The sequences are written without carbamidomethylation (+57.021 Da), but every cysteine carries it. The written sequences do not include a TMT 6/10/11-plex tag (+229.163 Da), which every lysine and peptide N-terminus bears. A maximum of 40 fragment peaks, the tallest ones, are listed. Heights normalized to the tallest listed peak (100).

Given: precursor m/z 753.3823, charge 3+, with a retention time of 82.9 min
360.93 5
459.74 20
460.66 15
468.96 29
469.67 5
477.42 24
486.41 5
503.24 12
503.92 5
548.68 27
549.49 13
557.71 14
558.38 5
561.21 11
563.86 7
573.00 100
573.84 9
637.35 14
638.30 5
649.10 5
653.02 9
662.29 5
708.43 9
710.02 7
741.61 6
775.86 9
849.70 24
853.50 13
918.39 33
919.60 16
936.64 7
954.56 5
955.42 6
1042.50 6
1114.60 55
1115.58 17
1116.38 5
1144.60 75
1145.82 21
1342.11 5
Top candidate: IFFTDTCPEPLFSELGR
Confidence in the match: 90%
Lower-ranked matches: none
Modified residues: only the fixed ones
Chemical formula: C101[13C]4H157N22[15N]O30S
Monoisotopic mass: 2257.1292 Da
Share of listed intensity explained: 63%
Cleavages seen: 8 of 16
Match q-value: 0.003
Measured neutral mass: 2257.125 Da
Peptide ends: one end was not made by the enzyme
What each peak is: 561.21 is y5+; 708.43 is y6+; 918.39 is y8+; 459.74 is y8++; 1144.60 is y10+; 573.00 is y10++; 653.02 is y11++; 637.35 is b3+; 853.50 is b5+; 954.56 is b6+; 1114.60 is b7+; 775.86 is b11++; 849.70 is b12++; 1042.50 is b16++; 563.86 is y10-H2O++; 936.64 is b6-H2O+; 638.30 is b3+ isotope; 1115.58 is b7+ isotope

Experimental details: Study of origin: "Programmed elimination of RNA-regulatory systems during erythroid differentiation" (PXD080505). The study covers Homo sapiens and Mus musculus. The sample: material: sorted blood reticulocytes; method: TMT multiplexed, SPS-MS3 with FAIMS; fraction: BPRP fraction 01. The proteins were cleaved with trypsin. Fragmentation type: CID. Low-resolution MS/MS; allow 0.5 m/z on fragment masses.